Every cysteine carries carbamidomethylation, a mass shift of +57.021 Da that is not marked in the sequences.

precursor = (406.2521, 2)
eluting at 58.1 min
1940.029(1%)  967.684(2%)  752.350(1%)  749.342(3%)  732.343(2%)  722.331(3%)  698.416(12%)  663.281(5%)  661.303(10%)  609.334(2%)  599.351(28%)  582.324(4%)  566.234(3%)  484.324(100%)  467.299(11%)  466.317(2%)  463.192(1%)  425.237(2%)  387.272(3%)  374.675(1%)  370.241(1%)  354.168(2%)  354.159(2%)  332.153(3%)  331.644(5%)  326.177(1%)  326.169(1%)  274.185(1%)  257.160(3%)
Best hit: LVDPLVR 0.99
Elemental formula: C37H66N10O10 | Share of listed intensity explained: 77% | Cleavages seen: 5 of 6 | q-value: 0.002 | From protein: Iron-sulfur cluster biogenesis chaperone, mitochondrial (ssc1, P22774) | Neutral mass: 810.490 Da
Interpreted peaks: y(4) = 484.324, y(5) = 599.351, y(6) = 698.416, y(4)-NH3 = 467.299, y(5)-NH3 = 582.324, y(3) = 387.272, y(2)-NH3 = 257.160, b(4) = 425.237, int. DPL = 326.169, y(2) = 274.185, y(3)-NH3 = 370.241

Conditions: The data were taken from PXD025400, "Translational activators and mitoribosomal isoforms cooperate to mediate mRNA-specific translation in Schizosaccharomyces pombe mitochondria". Sample organism: Schizosaccharomyces pombe 927. Recorded for this sample: material: mitochondria; extract: anti-cMyc immunoprecipitate. enzyme=trypsin. Acquisition instrument: timsTOF Pro.